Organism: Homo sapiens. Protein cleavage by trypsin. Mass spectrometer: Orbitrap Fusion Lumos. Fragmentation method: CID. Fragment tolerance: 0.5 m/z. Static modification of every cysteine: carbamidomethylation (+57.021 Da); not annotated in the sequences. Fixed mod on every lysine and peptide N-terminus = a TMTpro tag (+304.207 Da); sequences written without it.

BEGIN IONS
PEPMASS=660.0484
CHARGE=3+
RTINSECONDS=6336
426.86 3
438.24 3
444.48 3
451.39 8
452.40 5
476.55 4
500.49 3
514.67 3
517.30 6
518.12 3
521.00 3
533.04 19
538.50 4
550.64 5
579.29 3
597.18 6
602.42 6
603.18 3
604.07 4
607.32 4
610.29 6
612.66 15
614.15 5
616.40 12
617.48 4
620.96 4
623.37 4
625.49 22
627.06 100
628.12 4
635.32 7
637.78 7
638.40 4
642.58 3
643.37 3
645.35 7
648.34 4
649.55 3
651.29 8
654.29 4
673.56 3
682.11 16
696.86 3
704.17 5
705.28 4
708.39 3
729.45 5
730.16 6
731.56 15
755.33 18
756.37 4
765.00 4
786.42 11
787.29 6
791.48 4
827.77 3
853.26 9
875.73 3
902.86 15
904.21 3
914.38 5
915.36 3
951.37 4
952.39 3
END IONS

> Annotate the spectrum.
m/z 517.30: y4
m/z 533.04: b7++
m/z 612.66: y11++
m/z 616.40: y5
m/z 617.48: y5 13C
m/z 625.49: b9++
m/z 682.11: b10++
m/z 729.45: y6
m/z 731.56: b11++
m/z 755.33: b4
m/z 756.37: b4 13C
m/z 786.42: y7
m/z 787.29: y7 13C
m/z 853.26: b13++
m/z 902.86: b14++

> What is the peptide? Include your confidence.
YSSIPVIQGIVNEVR
Conf.: 0.99

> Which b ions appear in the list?
b4, b7, b9, b10, b11, b13 and b14.